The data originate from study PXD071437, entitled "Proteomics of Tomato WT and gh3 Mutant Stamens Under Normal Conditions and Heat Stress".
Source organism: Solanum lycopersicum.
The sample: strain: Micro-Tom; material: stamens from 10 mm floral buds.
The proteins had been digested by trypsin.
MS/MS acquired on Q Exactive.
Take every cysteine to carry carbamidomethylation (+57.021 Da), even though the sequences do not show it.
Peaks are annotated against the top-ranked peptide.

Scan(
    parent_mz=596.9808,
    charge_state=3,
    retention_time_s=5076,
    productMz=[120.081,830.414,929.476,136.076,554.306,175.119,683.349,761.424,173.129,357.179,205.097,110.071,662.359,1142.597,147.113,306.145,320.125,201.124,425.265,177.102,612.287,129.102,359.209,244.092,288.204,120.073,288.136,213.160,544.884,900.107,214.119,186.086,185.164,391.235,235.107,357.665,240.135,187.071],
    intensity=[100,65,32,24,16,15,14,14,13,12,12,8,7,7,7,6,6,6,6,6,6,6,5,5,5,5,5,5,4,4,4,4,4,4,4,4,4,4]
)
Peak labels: [(175.119, "y(1)+ +R"), (288.204, "y(2)+ +I"), (425.265, "y(3)+ +H"), (554.306, "y(4)+ +E"), (683.349, "y(5)+ +E"), (830.414, "y(6)+ +F"), (929.476, "y(7)+ +V"), (1142.597, "y(9)+ +NV"), (205.097, "b(2)+ +FG"), (306.145, "b(3)+ +T"), (288.136, "b(3)-H2O+"), (177.102, "a(2)+"), (173.129, "internal TV-CO"), (185.164, "internal VL-CO"), (201.124, "internal TV"), (213.160, "internal VL"), (214.119, "internal NV"), (244.092, "internal EN"), (357.179, "internal LEN"), (110.071, "H immonium"), (120.081, "F immonium")]
Proposed peptide: FGTVLENVVFEEHIR
Conf.: almost certain, 99%
Elemental formula: C82H125N21O24; Calculated mass: 1787.9206 Da; Precursor error: -0.0 ppm; Bond coverage: 10 of 14; Source protein: phosphoenolpyruvate carboxykinase (ATP) (A0A3Q7JCG7); Residues: 404-418; Precursor neutral mass: 1787.921 Da; Order taken from the database: F1-G2, V4-E6, N7-V8